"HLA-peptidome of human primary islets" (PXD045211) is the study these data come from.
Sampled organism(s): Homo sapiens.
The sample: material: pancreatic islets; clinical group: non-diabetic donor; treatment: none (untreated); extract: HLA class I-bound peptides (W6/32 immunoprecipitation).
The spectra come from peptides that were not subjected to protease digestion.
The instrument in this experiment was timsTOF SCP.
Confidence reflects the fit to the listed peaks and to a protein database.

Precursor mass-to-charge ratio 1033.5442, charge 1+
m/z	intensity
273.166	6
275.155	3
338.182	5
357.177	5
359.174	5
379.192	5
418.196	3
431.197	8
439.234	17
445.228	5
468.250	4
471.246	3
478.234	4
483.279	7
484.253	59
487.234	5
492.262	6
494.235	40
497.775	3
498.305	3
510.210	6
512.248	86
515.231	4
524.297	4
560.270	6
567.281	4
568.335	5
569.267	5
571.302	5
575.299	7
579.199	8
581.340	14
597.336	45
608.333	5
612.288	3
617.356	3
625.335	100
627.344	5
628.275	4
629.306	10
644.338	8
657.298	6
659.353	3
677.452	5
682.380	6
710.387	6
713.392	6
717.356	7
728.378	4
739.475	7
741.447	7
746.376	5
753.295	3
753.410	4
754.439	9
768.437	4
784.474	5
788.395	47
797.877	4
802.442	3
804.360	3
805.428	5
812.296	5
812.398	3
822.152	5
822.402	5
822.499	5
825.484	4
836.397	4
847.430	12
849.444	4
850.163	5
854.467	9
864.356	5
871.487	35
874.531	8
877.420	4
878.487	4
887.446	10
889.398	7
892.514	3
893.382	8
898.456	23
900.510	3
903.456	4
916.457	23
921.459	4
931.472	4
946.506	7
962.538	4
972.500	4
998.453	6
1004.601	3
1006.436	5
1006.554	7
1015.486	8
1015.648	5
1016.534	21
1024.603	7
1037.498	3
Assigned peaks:
659.35 y5
746.38 y6
847.43 y7
946.51 y8
512.25 b5
625.34 b6
788.40 b7
916.46 b8
728.38 y6-H2O
357.18 b4-H2O
494.24 b5-H2O
898.46 b8-H2O
484.25 a5
597.34 a6
338.18 internal SHI
439.23 internal TSHI
Matches:
  SVTSHIYQV 0.99
PTMs: none
Error: +12.5 ppm
Intensity explained: 50%
Bond coverage: 8 of 8
Protein: Lysine-specific demethylase 4B (KDM4B, O94953)
Location: 1000-1008
Measured neutral mass: 1032.537 Da